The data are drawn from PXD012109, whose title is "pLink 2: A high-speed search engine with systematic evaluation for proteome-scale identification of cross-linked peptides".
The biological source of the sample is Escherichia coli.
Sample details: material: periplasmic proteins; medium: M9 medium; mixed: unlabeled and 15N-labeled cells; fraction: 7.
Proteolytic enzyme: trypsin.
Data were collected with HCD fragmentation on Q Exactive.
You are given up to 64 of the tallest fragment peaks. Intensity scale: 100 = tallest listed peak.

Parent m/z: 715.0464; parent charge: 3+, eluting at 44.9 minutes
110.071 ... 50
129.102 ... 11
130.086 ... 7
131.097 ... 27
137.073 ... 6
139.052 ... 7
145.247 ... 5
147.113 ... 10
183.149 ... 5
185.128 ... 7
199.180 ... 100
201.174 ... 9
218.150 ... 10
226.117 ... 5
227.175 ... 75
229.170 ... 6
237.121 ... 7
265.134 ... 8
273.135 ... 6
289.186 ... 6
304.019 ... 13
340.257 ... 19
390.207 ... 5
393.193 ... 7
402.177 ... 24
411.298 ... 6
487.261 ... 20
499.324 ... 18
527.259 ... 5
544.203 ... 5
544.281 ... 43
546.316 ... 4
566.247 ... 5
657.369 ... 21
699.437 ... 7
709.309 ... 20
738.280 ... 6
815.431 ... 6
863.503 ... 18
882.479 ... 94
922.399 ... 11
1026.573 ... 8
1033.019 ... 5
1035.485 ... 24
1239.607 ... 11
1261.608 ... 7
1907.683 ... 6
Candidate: IIIAIDAGHGGQDPGAIGPGGTR
ID confidence: 90%
Also possible: none found
Molecular formula: C92H151N29O30
Bond coverage: 9 of 22
Source protein: N-acetylmuramoyl-L-alanine amidase AmiB (amiB, P26365)
Position in protein: 192-214
What each peak is: 390.207 y4, 487.261 y5, 544.281 y6, 657.369 y7, 882.479 y10, 1239.607 y14, 227.175 b2, 340.257 b3, 411.298 b4, 527.259 y6-17, 199.180 a2, 185.128 int(IA), 226.117 int(PGA), 110.071 Imm-H